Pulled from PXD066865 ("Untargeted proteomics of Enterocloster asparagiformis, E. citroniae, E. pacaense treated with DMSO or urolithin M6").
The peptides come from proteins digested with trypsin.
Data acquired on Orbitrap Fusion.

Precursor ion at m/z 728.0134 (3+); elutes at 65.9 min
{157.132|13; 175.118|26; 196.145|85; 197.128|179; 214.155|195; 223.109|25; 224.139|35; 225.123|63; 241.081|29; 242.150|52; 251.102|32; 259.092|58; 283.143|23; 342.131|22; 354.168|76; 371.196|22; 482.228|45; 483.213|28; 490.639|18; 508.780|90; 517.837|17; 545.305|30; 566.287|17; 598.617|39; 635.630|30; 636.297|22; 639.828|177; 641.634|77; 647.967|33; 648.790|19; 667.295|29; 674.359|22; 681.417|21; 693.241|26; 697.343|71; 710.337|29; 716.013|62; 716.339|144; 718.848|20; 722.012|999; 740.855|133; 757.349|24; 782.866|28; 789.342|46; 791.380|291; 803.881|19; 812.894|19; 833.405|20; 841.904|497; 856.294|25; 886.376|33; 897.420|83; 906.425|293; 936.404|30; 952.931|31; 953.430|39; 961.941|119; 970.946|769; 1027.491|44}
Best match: QIEETTSDFDREK(+58.01)LQER
Confidence: medium, 70%
Lower-ranked matches: none found
Precursor neutral mass: 2181.018 Da
Fragment matches:
* 175.12 = y1
* 214.16 = a2
* 224.14 = b2-H2O
* 225.12 = b2-NH3
* 241.08 = int(EE-H2O)
* 242.15 = b2
* 259.09 = int(EE)
* 354.17 = b3-NH3
* 371.20 = b3
* 482.23 = b4-H2O
* 483.21 = b4-NH3
* 508.78 = y7++
* 545.31 = y4
* 566.29 = y8++
* 639.83 = y9++
* 697.34 = y10++
* 722.01 = precursor-H2O+++
* 740.86 = y11++
* 782.87 = y12-NH3++
* 791.38 = y12++
* 841.90 = y13++
* 886.38 = b8-H2O
* 897.42 = y14-H2O++
* 906.43 = y14++
* 961.94 = y15-H2O++
* 970.95 = y15++
* 1027.49 = y16++